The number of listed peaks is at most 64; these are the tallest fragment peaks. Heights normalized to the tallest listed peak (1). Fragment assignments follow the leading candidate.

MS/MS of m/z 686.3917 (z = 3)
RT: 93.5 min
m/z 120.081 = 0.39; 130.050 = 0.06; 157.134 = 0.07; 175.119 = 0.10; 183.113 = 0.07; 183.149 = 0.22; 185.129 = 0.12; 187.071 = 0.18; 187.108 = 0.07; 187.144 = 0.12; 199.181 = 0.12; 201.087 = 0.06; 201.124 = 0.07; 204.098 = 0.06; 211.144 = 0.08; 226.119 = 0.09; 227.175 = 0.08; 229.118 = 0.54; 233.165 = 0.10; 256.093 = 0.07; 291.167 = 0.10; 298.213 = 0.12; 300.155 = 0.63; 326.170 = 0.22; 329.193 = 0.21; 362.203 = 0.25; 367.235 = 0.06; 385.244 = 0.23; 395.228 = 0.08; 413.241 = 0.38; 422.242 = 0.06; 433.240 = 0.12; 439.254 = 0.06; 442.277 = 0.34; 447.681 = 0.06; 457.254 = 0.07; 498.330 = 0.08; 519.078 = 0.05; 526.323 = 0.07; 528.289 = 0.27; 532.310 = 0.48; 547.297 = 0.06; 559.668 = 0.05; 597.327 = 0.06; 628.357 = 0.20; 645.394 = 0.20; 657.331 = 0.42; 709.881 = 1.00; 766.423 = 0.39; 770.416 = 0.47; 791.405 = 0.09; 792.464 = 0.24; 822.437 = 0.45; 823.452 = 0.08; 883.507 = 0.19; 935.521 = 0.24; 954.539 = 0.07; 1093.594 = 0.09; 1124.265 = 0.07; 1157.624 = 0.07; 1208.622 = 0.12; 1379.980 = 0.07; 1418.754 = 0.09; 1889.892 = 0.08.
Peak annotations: y1+ +R 175.119 | y4+ +PAV 442.277 | y5+ +W 628.357 | y7+ +GH 822.437 | y8+ +L 935.521 | y10+ +SA 1093.594 | y10++ 547.297 | y11+ +D 1208.622 | y13+ +PL 1418.754 | y13++ 709.881 | y14++ +L 766.423 | b2+ +LD 229.118 | b3+ +A 300.155 | b4+ +L 413.241 | b5+ +L 526.323 | b4-H2O+ 395.228 | a2+ 201.124 | a4+ 385.244 | a5+ 498.330 | AL-CO internal 157.134 | LP-CO internal 183.149 | AL internal 185.129 | DA internal 187.071 | LL-CO internal 199.181 | LP internal 211.144 | LL internal 227.175 | ALL internal 298.213 | PLD internal 326.170 | LPLD internal 439.254 | PLDSAL internal 597.327
Rank 1: LDALLLPLDSALGHWPAVR
Estimated probability: 99%
Molecular formula: C96H153N25O25 | Error: +3.1 ppm | Explained intensity: 57% | Bond coverage: 12 of 18 | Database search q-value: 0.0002 | Protein match: tRNA pseudouridine synthase B (truB, A0A2K8UGJ8) | Residues: 236-254 | Taxon: Candidatus Thiodictyon

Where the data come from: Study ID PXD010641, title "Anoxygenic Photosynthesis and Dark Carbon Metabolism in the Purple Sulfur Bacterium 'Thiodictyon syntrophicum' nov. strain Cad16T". Source organism: Candidatus Thiodictyon syntrophicum str. Cad16. Recorded for this sample: strain: Cad16T; genome: GCA_002813775.1; material: cells from in situ dialysis bag culture; medium: autotrophic Pfennig's medium II; setting: Lake Cadagno chemocline, in situ. enzyme=trypsin. Setup: Q Exactive, HCD.